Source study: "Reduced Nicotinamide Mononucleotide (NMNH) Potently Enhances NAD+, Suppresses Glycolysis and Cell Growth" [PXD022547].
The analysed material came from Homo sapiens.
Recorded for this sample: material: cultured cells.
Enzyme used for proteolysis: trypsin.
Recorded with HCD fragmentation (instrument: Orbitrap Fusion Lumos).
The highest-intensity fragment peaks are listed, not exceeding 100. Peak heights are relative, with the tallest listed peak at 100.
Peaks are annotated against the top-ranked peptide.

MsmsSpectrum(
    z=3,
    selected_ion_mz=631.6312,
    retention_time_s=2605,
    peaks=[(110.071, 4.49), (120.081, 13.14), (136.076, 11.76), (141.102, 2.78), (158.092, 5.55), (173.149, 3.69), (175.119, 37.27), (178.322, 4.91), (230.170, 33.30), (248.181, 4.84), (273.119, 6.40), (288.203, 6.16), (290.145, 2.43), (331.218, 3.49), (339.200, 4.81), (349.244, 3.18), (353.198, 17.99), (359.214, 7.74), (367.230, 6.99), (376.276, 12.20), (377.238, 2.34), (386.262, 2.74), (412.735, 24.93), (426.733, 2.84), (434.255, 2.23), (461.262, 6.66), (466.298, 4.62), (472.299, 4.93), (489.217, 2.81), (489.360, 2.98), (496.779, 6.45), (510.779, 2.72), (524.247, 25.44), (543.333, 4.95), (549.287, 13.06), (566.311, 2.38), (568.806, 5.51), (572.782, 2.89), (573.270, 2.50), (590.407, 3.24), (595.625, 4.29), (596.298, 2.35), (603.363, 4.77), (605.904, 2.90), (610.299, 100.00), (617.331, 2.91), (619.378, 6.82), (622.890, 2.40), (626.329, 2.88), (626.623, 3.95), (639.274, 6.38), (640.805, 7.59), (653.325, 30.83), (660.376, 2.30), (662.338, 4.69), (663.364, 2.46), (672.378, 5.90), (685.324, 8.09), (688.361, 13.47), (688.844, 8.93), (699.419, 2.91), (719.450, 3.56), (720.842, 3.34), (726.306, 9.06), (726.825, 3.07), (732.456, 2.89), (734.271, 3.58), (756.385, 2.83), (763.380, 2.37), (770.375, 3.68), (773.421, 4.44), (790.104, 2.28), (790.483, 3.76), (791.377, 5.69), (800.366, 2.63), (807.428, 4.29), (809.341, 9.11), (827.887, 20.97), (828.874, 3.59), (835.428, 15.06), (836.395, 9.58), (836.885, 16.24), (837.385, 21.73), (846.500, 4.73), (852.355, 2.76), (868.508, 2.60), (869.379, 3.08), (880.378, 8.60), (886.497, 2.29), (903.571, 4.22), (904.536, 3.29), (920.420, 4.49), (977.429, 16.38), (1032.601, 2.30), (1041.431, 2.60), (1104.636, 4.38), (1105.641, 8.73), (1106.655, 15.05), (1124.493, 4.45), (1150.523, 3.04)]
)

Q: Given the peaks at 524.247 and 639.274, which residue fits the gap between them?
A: The interval measures 115.027 and matches aspartate (D), residue mass 115.027.

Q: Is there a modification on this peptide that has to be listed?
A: Yes, the peptide carries a TMT 6/10/11-plex tag on the N-terminus and oxidation on M8.

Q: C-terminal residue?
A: Arginine, written R.

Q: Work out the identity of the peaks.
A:
120.081 F immonium
136.076 Y immonium
158.092 y_1-NH3
175.119 y_1
230.170 intact tag
273.119 y_2-NH3
290.145 y_2
349.244 a_1
353.198 b_4^2
377.238 b_1
426.733 b_5^2
510.779 b_7^2
524.247 y_4
549.287 b_3
610.299 p-CH4SO^3
639.274 y_5
685.324 b_10^2
688.361 b_4-NH3
720.842 b_11^2
726.306 y_6
809.341 y_7-CH4SO
835.428 b_5-NH3
880.378 y_8-CH4SO
977.429 y_9-CH4SO
1041.431 y_9

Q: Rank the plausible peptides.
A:
1) [TMT6plex]-FGDRFPAM[Oxidation]SDAYDR (prob. 0.99)

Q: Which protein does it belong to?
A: Purine nucleoside phosphorylase (PNP, P00491), residues 155 to 168.

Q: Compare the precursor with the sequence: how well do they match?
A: Calculated m/z 631.6315 implies an error of -0.4 ppm.

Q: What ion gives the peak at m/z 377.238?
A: The peak at m/z 377.238 is the ion b_1, which here means the first residue (F), charge 1+.